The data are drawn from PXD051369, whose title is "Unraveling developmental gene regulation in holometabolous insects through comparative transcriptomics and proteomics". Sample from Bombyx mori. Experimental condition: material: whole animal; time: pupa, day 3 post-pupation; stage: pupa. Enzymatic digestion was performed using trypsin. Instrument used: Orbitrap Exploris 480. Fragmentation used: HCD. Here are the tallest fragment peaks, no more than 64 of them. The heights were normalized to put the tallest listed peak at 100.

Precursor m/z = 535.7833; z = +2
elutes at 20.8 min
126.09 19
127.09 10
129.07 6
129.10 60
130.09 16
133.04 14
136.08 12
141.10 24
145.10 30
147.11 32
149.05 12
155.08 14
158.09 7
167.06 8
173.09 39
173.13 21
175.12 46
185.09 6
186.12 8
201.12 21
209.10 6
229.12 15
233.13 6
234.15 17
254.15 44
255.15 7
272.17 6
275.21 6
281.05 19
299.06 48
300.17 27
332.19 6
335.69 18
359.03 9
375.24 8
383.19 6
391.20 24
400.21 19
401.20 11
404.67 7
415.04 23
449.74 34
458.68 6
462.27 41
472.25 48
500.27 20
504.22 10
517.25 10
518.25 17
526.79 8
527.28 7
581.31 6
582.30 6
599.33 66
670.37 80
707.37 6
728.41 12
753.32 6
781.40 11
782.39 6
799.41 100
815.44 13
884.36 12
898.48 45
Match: ATVEAHSTVR
Conf.: 0.99
Molecular formula: C44H75N15O16
Theoretical neutral mass: 1069.5516 Da
Cleavages seen: 8 of 9
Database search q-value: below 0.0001
Stretches of unproven order: T8-V9
Identified fragments:
126.09 19 = n/a
127.09 10 = n/a
129.07 6 = n/a
129.10 60 = n/a
130.09 16 = n/a
133.04 14 = n/a
136.08 12 = n/a
141.10 24 = n/a
145.10 30 = a2
147.11 32 = n/a
149.05 12 = n/a
155.08 14 = b2-H2O
158.09 7 = y1-NH3
167.06 8 = n/a
173.09 39 = b2
173.13 21 = int TV-CO
175.12 46 = y1
185.09 6 = n/a
186.12 8 = n/a
201.12 21 = int TV
209.10 6 = int AH
229.12 15 = int VE
233.13 6 = n/a
234.15 17 = n/a
254.15 44 = b3-H2O
255.15 7 = n/a
272.17 6 = n/a
275.21 6 = n/a
281.05 19 = n/a
299.06 48 = n/a
300.17 27 = y5++
332.19 6 = n/a
335.69 18 = y6++
359.03 9 = n/a
375.24 8 = y3
383.19 6 = b4-H2O
391.20 24 = y7-H2O++
400.21 19 = y7++
401.20 11 = b4
404.67 7 = n/a
415.04 23 = n/a
449.74 34 = y8++
458.68 6 = n/a
462.27 41 = y4
472.25 48 = n/a
500.27 20 = y9++
504.22 10 = n/a
517.25 10 = n/a
518.25 17 = n/a
526.79 8 = n/a
527.28 7 = n/a
581.31 6 = n/a
582.30 6 = y5-NH3
599.33 66 = y5
670.37 80 = y6
707.37 6 = n/a
728.41 12 = n/a
753.32 6 = n/a
781.40 11 = y7-H2O
782.39 6 = n/a
799.41 100 = y7
815.44 13 = n/a
884.36 12 = n/a
898.48 45 = y8